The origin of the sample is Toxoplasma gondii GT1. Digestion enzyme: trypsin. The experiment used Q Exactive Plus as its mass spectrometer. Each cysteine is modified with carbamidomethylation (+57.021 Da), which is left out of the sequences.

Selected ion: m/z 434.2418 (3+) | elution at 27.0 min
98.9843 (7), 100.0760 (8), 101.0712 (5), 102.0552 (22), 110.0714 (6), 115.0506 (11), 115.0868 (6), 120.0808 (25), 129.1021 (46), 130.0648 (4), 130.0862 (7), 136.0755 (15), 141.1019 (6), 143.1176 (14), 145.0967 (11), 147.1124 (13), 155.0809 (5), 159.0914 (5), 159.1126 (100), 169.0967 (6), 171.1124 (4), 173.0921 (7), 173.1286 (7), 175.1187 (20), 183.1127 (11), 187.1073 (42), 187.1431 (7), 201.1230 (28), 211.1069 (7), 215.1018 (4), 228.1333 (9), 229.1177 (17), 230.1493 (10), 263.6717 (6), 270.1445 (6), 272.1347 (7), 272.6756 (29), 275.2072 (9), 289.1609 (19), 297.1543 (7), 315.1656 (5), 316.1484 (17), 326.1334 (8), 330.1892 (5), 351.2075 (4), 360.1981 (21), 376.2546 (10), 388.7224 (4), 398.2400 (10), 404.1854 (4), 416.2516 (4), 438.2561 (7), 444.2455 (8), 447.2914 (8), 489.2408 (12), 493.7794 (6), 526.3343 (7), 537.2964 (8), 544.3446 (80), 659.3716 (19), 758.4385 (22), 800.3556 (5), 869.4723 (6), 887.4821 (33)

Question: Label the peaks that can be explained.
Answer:
y1 +K	147.1124
y2 +K	275.2072
y3 +T	376.2546
y4 +A	447.2914
y5 +P	544.3446
y5^2	272.6756
y6 +D	659.3716
y6^2	330.1892
y7 +V	758.4385
y8 +E	887.4821
y8^2	444.2455
y9^2 +V	493.7794
y10^2 +S	537.2964
b2 +GG	115.0506
b3 +I	228.1333
b4 +S	315.1656
y1-18	129.1021
y1-17	130.0862
y5-18	526.3343
y5-18^2	263.6717
y8-18	869.4723
b4-18	297.1543
internal PAT	270.1445
internal SVE	316.1484
internal PATK	398.2400
E immonium	102.0552

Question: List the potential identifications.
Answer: GGISVEVDPATKK, probability 99%

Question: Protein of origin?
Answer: SAG-related sequence SRS52A (TGGT1_315320, S7UMK1), residues 52 to 64.

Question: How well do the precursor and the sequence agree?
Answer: Against the calculated m/z of 434.2418, the error is +0.1 ppm.

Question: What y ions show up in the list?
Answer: y1, y2, y3, y4, y5, y6, y7, y8, y9 and y10.

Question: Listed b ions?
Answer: b2, b3 and b4.